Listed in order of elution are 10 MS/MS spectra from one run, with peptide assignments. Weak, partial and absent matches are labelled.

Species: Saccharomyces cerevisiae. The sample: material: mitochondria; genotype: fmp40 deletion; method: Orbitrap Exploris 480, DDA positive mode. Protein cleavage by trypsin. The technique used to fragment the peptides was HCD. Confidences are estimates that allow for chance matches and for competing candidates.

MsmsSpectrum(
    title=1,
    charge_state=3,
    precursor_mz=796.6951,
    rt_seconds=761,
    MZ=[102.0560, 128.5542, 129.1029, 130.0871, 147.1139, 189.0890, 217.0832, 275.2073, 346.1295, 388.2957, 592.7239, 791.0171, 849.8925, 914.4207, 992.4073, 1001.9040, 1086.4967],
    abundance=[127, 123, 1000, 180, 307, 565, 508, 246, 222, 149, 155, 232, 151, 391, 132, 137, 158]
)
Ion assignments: 129.1029 y1-H2O, 189.0890 a2, 217.0832 b2, 914.4207 y15++, 147.1139 y1, 275.2073 y2, 791.0171 prec-NH3+++, 346.1295 b3, 130.0871 y1-NH3, 1086.4967 y18++, 592.7239 b10++, 849.8925 y14++, 388.2957 y3, 992.4073 b17-NH3++, 102.0560 immonium E
Match: SEESKENNEDLTEEQSEIKK with a sodium ion in place of a proton (+21.982 Da); the site is not settled
Reliability: toss-up, 40%
Competing matches: none of these [toss-up, 60%]
Neutral mass: 2387.063 Da

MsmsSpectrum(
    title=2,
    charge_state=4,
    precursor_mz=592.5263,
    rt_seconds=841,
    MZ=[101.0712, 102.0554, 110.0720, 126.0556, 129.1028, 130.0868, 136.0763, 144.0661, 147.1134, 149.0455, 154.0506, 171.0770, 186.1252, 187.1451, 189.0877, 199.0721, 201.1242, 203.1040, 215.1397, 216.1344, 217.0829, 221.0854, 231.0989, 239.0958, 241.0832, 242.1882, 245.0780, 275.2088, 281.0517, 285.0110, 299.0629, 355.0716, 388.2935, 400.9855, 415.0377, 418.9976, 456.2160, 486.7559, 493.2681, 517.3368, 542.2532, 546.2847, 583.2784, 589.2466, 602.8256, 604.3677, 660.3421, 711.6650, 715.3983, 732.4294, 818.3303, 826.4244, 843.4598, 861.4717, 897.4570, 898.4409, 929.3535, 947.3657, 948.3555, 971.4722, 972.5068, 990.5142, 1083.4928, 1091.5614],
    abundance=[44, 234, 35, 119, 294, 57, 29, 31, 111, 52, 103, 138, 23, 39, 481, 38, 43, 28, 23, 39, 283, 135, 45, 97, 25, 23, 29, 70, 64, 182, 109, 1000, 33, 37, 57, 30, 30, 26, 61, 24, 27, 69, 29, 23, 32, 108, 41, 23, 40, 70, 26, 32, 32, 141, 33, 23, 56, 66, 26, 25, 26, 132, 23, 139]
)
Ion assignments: 189.0877 a2, 129.1028 y1-H2O, 217.0829 b2, 102.0554 immonium E, 861.4717 y7, 1091.5614 y9, 990.5142 y8, 147.1134 y1, 604.3677 y5, 732.4294 y6, 275.2088 y2, 546.2847 y9++, 130.0868 y1-NH3, 101.0712 immonium Q, 660.3421 y11++, 715.3983 y6-NH3, 199.0721 b2-H2O, 388.2935 y3, 602.8256 y10++, 843.4598 y7-H2O, 818.3303 b14++, 486.7559 y8-H2O++, 972.5068 y8-H2O, 517.3368 y4
Match: SEESKENN(+0.98)EDLTEEQSEIKK
Reliability: toss-up, 45%
Competing matches: SEESKEN(+0.98)NEDLTEEQSEIKK [toss-up, 45%]
From protein: GrpE protein homolog, mitochondrial (MGE1, P38523); Neutral mass: 2366.076 Da

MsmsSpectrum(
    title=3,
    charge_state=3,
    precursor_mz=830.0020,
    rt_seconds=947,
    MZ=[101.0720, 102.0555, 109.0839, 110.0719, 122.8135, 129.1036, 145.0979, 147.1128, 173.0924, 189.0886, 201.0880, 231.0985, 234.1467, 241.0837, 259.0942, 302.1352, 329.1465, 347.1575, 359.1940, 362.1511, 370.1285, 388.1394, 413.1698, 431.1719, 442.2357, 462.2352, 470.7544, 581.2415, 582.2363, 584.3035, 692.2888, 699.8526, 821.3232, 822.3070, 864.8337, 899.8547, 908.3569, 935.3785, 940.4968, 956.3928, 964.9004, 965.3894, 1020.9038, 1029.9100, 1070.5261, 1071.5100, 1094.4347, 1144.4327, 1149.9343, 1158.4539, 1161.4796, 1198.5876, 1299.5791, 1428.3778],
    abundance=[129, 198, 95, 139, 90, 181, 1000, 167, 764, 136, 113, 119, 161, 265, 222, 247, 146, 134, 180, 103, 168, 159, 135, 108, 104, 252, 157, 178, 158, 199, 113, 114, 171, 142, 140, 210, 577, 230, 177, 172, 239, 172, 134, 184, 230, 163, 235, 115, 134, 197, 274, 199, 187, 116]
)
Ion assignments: 145.0979 a2, 173.0924 b2, 908.3569 y17++, 1161.4796 y10, 241.0837 int. EE-H2O, 462.2352 y4, 302.1352 b3, 964.9004 y18++, 1094.4347 b11-H2O, 935.3785 y8, 259.0942 int. EE, 899.8547 y17-NH3++, 102.0555 immonium E, 1158.4539 y21++, 129.1036 y1-H2O, 581.2415 y10++, 956.3928 y18-NH3++, 821.3232 y7, 370.1285 int. EEE-H2O, 147.1128 y1, 234.1467 y2, 388.1394 int. EEE, 864.8337 y16++, 413.1698 b4-H2O, 1020.9038 y19-NH3++, 1149.9343 y21-NH3++, 101.0720 immonium Q, 231.0985 int. EE-CO, 1144.4327 y10-NH3, 201.0880 int. AE, 692.2888 y6, 431.1719 b4
Match: TAEEELSSGGEQSPENEDDNNSK, carrying a sodium ion in place of a proton (+21.982 Da) at an undetermined site
Reliability: very likely, 90%
From protein: Mitochondrial intermembrane space import and assembly protein 40 (MIA40, P36046); Neutral mass: 2486.984 Da

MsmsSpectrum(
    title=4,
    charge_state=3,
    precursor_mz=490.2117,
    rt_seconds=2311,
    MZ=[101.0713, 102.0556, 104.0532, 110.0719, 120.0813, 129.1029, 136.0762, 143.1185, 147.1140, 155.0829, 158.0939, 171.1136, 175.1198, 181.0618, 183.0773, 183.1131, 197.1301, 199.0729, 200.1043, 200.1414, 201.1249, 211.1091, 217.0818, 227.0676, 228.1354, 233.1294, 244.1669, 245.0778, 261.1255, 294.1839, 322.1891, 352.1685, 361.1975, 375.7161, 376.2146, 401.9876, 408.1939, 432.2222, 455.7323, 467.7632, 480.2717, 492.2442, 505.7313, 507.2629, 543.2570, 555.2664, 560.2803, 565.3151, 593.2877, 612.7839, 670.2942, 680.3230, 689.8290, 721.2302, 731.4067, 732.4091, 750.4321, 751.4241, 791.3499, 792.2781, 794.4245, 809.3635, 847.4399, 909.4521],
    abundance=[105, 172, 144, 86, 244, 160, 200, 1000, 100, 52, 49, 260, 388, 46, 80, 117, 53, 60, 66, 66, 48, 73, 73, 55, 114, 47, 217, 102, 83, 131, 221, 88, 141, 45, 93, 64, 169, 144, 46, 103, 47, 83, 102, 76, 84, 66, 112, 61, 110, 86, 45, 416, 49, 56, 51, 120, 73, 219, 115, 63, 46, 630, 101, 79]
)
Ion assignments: 175.1198 y1, 102.0556 a1, 432.2222 y4, 560.2803 y5, 101.0713 immonium Q, 505.7313 y9++, 245.0778 b2, 612.7839 y11++, 543.2570 y5-NH3, 217.0818 a2, 555.2664 y10++, 721.2302 b6-H2O, 227.0676 b2-H2O, 158.0939 y1-NH3, 670.2942 y12++
Match: EDDVEEAVQAADR with a sodium ion in place of a proton (+21.982 Da) (unlocalised)
Reliability: very likely, 90%
From protein: Potassium-activated aldehyde dehydrogenase, mitochondrial (ALD4, P46367); Neutral mass: 1467.613 Da

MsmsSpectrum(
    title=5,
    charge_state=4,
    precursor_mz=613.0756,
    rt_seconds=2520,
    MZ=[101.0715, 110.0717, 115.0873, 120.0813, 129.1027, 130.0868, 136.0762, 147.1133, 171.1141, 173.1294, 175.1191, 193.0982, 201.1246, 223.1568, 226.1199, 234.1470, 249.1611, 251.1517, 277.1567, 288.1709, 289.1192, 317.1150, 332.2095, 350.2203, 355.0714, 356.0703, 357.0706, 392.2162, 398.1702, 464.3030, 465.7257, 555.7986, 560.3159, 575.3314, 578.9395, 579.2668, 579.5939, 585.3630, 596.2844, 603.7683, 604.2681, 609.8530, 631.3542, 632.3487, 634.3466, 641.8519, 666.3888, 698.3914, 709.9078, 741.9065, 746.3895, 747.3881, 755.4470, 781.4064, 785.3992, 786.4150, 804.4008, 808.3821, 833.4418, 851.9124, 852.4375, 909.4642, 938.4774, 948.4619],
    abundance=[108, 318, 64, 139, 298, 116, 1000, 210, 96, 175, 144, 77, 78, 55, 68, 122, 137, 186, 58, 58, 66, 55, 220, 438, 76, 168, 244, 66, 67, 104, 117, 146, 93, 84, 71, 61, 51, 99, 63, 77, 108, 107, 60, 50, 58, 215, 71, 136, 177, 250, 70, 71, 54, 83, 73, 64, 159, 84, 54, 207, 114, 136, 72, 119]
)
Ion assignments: 136.0762 immonium Y, 350.2203 b3, 110.0717 immonium H, 129.1027 y1-H2O, 741.9065 y13++, 332.2095 b3-H2O, 641.8519 y11++, 147.1133 y1, 251.1517 b2, 709.9078 y13-CH4SO++, 173.1294 int. SL-CO, 804.4008 b8, 249.1611 int. LY-CO, 909.4642 y16++, 698.3914 y12++, 234.1470 y2, 130.0868 y1-NH3, 101.0715 immonium Q, 609.8530 y11-CH4SO++, 171.1141 int. IG, 560.3159 y10++, 575.3314 b5, 201.1246 int. SL, 666.3888 y12-CH4SO++, 747.3881 b7, 226.1199 int. PQ, 398.1702 int. PQGN(+0.98), 392.2162 y4, 288.1709 b5++, 277.1567 int. LY, 223.1568 a2, 632.3487 b6
Match: HLVPQGN(+0.98)GYSLYIRPTM(+15.99)IGTSK
Reliability: likely, 80%
Competing matches: HLVPQGNGYSLYIRPTM(+15.99)IGTSK via the M+1 peak [long shot, 5%]
From protein: Branched-chain-amino-acid aminotransferase, mitochondrial (BAT1, P38891); Neutral mass: 2448.273 Da

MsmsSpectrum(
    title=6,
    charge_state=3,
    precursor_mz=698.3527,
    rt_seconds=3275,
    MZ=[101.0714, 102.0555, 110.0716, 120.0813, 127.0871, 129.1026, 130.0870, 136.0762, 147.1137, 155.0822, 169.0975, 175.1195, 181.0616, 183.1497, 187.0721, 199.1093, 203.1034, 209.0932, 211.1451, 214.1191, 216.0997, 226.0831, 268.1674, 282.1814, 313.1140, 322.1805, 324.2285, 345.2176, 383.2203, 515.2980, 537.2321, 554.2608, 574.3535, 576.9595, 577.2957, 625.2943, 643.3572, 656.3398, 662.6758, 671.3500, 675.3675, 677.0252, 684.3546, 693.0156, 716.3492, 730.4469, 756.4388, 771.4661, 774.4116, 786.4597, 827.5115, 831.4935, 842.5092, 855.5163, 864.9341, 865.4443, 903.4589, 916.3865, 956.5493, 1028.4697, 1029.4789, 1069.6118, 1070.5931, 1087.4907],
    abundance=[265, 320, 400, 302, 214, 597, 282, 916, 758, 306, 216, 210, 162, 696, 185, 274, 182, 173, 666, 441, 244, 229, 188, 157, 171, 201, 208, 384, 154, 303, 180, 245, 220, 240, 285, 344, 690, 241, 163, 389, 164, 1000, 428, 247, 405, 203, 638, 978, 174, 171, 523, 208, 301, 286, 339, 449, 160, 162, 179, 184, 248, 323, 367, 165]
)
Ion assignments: 677.0252 prec-CH4SO+++, 147.1137 y1, 643.3572 b6, 756.4388 b7, 129.1026 y1-H2O, 827.5115 a8, 214.1191 b4-NH3++, 110.0716 immonium H, 864.9341 b15++, 515.2980 b5, 855.5163 b8, 130.0870 y1-NH3, 101.0714 immonium Q, 322.1805 b6++
Match: RSTVAQLVQTLEQHDAM(+15.99)K with a sodium ion in place of a proton (+21.982 Da); the site is not settled
Reliability: toss-up, 40%
Competing matches: none of these [toss-up, 60%]
Neutral mass: 2092.036 Da

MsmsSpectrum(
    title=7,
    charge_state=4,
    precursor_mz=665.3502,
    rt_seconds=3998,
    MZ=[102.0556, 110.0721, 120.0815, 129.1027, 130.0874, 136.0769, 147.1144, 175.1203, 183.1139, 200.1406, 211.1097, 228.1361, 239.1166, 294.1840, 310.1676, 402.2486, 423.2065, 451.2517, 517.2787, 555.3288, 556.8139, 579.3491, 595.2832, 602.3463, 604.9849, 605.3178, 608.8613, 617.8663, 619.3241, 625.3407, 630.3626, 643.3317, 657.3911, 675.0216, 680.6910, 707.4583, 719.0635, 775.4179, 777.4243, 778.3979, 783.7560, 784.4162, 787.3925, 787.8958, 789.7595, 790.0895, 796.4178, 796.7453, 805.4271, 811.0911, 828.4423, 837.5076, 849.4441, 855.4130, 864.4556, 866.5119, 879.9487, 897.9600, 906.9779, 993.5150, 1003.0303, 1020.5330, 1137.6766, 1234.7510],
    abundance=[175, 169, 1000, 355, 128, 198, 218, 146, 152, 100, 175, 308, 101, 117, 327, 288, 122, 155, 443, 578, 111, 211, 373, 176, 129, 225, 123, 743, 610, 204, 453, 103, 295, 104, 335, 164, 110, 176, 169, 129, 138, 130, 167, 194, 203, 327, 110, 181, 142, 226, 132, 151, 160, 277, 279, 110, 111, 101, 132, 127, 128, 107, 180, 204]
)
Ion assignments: 619.3241 y5, 555.3288 y5-CH4SO, 680.6910 b19+++, 310.1676 y5++, 228.1361 b2, 811.0911 y22+++, 787.8958 b14++ isotope, 211.1097 b2-NH3, 102.0556 immonium E, 787.3925 b14++, 451.2517 y8++, 175.1203 y1, 778.3979 b14-H2O++, 423.2065 y3, 1020.5330 b19++, 200.1406 a2
Match: INPDDRIDILGLAELAPGKPVTM(+15.99)R with a potassium ion in place of a proton (+37.956 Da); the site is not settled
Reliability: long shot, 25%
Competing matches: none of these [likely, 75%]
Neutral mass: 2657.372 Da

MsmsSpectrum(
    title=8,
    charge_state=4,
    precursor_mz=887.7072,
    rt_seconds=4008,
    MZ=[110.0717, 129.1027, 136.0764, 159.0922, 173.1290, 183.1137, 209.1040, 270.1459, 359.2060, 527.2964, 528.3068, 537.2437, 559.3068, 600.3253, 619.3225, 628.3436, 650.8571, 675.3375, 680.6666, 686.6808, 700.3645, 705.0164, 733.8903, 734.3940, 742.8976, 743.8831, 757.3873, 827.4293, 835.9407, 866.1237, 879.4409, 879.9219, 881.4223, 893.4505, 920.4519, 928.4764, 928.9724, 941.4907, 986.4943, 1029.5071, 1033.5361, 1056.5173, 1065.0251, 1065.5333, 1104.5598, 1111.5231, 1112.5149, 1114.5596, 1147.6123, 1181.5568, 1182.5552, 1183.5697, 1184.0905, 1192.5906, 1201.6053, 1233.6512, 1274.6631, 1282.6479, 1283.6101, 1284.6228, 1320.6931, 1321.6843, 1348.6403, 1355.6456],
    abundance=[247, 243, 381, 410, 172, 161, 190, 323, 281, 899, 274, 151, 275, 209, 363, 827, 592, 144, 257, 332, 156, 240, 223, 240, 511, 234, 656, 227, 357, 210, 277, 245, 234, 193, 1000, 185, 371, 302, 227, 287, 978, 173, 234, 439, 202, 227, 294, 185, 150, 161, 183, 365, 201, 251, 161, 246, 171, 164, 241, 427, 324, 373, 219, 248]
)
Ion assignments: 920.4519 y8, 1033.5361 y9, 527.2964 y5, 628.3436 y6, 757.3873 y7, 650.8571 b12++, 742.8976 b14++, 1065.5333 b20++ isotope, 159.0922 immonium W, 136.0764 immonium Y, 928.9724 b17++, 835.9407 b15++, 686.6808 b19+++, 1320.6931 y12, 270.1459 int. TPA, 1029.5071 b19++, 359.2060 y3, 1192.5906 b23-H2O++, 110.0717 immonium H, 1233.6512 y11, 734.3940 b14-NH3++, 1065.0251 b20++, 827.4293 b15-NH3++, 733.8903 b14-H2O++, 893.4505 b16++, 209.1040 b2, 1114.5596 b21++, 1056.5173 b20-NH3++, 1201.6053 b23++
Match: HATRPPLPTLDTPSWN(+0.98)ANSAVSSIIYETPAPSR
Reliability: very likely, 95%
Precursor mass error: +7.1 ppm; Bonds covered: 17 of 32; From protein: Acetolactate synthase small subunit, mitochondrial (ILV6, P25605); Neutral mass: 3546.800 Da

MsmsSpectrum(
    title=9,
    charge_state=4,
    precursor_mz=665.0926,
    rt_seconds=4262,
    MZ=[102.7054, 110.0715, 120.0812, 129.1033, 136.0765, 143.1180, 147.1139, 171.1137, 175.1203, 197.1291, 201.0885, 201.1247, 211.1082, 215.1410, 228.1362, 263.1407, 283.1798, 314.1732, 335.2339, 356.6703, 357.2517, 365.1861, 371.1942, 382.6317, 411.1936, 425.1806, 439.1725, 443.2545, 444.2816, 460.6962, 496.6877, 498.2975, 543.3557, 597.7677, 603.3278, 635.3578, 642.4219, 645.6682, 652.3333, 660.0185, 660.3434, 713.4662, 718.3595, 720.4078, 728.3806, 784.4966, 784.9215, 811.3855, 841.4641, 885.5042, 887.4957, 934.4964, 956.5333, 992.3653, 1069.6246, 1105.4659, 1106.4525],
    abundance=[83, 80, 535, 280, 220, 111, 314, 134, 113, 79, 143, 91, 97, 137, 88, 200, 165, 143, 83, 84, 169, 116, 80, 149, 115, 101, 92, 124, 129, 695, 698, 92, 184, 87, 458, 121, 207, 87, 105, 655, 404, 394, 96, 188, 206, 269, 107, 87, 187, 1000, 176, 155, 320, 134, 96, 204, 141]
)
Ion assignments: 885.5042 y8, 496.6877 b8++, 603.3278 y5, 956.5333 y9, 1105.4659 b9, 720.4078 y14++, 283.1798 int. PGK, 382.6317 b6++, 314.1732 int. LAE, 992.3653 b8, 443.2545 y8++, 635.3578 y12++, 175.1203 y1, 211.1082 b2-NH3, 1069.6246 y10, 439.1725 b7++, 228.1362 b2, 371.1942 int. GLAE
Match: INPDDRIDILGLAELAPGKPVTMR + an iron(III) ion in place of three protons (+52.911 Da) (site open)
Reliability: very likely, 90%
From protein: Aconitate hydratase, mitochondrial (ACO1, P19414); Neutral mass: 2656.341 Da

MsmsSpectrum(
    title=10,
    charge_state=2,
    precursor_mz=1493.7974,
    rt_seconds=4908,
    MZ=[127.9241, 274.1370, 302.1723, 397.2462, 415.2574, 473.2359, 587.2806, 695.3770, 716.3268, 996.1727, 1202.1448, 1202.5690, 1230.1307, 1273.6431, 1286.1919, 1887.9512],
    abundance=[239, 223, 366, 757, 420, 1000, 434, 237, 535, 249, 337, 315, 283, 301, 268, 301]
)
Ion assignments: 473.2359 y4, 397.2462 b4-H2O, 716.3268 y6, 587.2806 y5, 415.2574 b4, 302.1723 b3, 1202.5690 y10, 1887.9512 y16, 1273.6431 y11, 1286.1919 y24++
Match: SITLLGAGTGINPLYQLAHHIVENPNDK via the M+1 peak
Reliability: likely, 70%
Competing matches: SITLLGAGTGIN(+0.98)PLYQLAHHIVENPNDK [long shot, 15%]; none of these [long shot, 15%]
From protein: NADH-cytochrome b5 reductase 2 (MCR1, P36060); Neutral mass: 2985.580 Da (M+1 peak)